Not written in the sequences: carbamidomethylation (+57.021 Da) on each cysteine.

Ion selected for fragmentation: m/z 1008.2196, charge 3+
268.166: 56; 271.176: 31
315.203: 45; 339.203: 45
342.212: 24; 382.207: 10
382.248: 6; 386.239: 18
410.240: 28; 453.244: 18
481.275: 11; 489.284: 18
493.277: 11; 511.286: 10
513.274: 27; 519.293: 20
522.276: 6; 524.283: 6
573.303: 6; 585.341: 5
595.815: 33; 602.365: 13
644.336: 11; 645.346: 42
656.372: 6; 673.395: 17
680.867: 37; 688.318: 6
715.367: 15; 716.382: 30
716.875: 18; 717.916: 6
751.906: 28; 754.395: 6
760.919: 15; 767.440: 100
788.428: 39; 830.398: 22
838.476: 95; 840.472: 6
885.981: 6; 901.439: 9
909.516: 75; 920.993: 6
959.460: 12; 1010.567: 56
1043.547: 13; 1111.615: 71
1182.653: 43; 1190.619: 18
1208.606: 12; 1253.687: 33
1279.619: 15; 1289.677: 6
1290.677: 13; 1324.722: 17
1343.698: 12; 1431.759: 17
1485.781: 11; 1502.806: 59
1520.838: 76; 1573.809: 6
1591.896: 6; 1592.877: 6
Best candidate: [+43.0058]-VKAFLADPSAFVAAAPVAAATTAAPAAAAAPAK
How sure: secure
PTMs: carbamylation on the N-terminus
Formula: C138H220N36O40
Error: +2.7 ppm
Explained intensity: 85%
Bond coverage: 22 of 32
Protein match: Large ribosomal subunit protein uL10 (RPLP0, P05388)
Observed mass: 3021.637 Da
Matched peaks:
767.440,y9
838.476,y10
1520.838,y18
909.516,y11
1111.615,y13
1502.806,b15
268.166,int. APV
1010.567,y12
315.203,y3
339.203,int. AAPV
1182.653,y14
645.346,b12^2
788.428,b7
680.867,b13^2
1253.687,y15
595.815,b11^2
271.176,b2
716.382,b14^2
410.240,int. PVAAA
751.906,b15^2
513.274,b10-H2O^2
342.212,b3
489.284,b4
386.239,y4
1190.619,b11
453.244,int. PAAAAA
673.395,b6
1431.759,b14
1324.722,y16
760.919,y18^2
602.365,b5
1043.547,b10
1343.698,b13-NH3
1485.781,b15-NH3
511.286,y6-NH3
382.207,int. PAAAA
573.303,int. PSAFVA
656.372,b6-NH3
1289.677,b12
920.993,b19^2
522.276,b10^2
1591.896,y19
585.341,b5-NH3

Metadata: Organism of origin: Homo sapiens. Sample details: material: glioblastoma cell line cells. Tandem mass spectra were obtained by HCD.